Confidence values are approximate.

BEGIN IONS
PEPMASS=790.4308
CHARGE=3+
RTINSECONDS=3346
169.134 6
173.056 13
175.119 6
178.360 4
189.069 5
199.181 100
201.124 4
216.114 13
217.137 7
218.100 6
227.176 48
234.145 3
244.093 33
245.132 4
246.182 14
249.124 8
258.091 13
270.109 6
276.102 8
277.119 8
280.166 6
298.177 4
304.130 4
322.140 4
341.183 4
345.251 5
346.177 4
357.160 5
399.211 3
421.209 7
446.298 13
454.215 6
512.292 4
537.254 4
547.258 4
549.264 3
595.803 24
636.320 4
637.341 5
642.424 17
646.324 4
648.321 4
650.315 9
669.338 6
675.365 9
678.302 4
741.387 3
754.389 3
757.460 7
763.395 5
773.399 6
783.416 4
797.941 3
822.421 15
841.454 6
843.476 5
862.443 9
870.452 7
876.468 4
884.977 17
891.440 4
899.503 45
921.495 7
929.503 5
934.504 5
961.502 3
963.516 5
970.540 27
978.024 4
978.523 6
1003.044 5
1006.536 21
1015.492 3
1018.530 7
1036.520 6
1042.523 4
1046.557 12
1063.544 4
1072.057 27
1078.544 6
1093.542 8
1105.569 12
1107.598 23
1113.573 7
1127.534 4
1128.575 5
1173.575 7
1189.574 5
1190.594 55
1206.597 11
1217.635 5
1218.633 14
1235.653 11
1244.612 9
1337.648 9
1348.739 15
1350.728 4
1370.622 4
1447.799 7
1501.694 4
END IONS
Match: IIMGSVSSFVIQHAPC(cam)PVTVVK (99%)
PTMs: carbamidomethylation on C16 | Elemental formula: C107H177N27O29S2 | Precursor error: +2.5 ppm | Protein match: (thale cress) hypothetical protein (AXX17_At3g48390, A0A384LEC5) | Position in protein: 136-157 | Organism: Arabidopsis thaliana | Residues whose order the peaks leave open: P15-C16, P17-V18, V21-K22
Assigned peaks:
m/z 199.18: a_2
m/z 227.18: b_2
m/z 899.50: y_8
m/z 1072.06: y_20^2
m/z 970.54: y_9
m/z 1107.60: y_10
m/z 1006.54: y_19^2
m/z 642.42: y_6
m/z 884.98: y_16^2
m/z 1348.74: y_12
m/z 1218.63: y_11-NH3
m/z 246.18: y_2
m/z 258.09: int PC(cam)
m/z 446.30: y_4
m/z 1235.65: y_11
m/z 276.10: int MGS
m/z 421.21: int VSSF
m/z 217.14: int IM-CO
m/z 1447.80: y_13
m/z 280.17: int PVT-H2O
m/z 978.52: y_18^2 iso1
m/z 841.45: y_15^2
m/z 454.22: int PC(cam)PV
m/z 934.50: y_17^2
m/z 345.25: y_3
m/z 357.16: int C(cam)PV
m/z 1217.64: y_11-H2O
m/z 189.07: int MG
m/z 1063.54: y_20-NH3^2
m/z 978.02: y_18^2
m/z 876.47: y_16-NH3^2
m/z 322.14: int SSF
m/z 201.12: int VT
m/z 298.18: int PVT
m/z 245.13: int IM
m/z 304.13: int SSF-H2O
m/z 797.94: y_14^2

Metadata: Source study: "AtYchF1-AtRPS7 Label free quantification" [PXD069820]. The sample was prepared from Arabidopsis thaliana. Sample conditions: material: whole seedlings; time: 11 days old. Proteolysis: trypsin. How were the spectra acquired? On Orbitrap Fusion Lumos, using HCD.